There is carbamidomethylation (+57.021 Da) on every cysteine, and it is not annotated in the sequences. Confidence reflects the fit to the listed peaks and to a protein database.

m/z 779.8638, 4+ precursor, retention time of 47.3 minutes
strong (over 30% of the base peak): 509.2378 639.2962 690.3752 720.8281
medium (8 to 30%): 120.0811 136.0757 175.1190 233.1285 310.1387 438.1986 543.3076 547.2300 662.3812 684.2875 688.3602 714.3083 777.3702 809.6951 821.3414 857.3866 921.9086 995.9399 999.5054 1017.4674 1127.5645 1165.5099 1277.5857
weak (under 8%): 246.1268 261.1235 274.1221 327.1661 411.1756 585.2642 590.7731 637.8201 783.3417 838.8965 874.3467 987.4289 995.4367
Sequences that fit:
* RCILFPPDQFECLYPYPVHHPCDR | secure
PTMs: only the fixed ones
Share of listed intensity explained: 92%
Backbone bonds with an ion: 16 of 23
Measured neutral mass: 3115.426 Da
Order not fixed by the main ion series: R1-L4, P7-D8, P17-V18, P21-D23
Identified fragments:
y1	175.1190
y4	547.2300
y4++	274.1221
y5	684.2875
y6	821.3414
y6++	411.1756
y8	1017.4674
y8++	509.2378
y9++	590.7731
y10	1277.5857
y10++	639.2962
y11++	720.8281
y12++	777.3702
y13++	857.3866
y14++	921.9086
y15++	995.4367
y18++	1165.5099
y19+++	809.6951
b4	543.3076
b5	690.3752
b8	999.5054
b9	1127.5645
b10++	637.8201
b13++	838.8965
a5	662.3812
internal-YP-CO	233.1285
internal-YP	261.1235
internal-PPD	310.1387
internal-PPDQ	438.1986
internal-PPDQF	585.2642
internal-PPDQFE	714.3083
imm. F	120.0811
imm. Y	136.0757
y15++ M+1	995.9399

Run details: Sample species: Homo sapiens. Proteins were cut into peptides with trypsin. Fragmentation | HCD.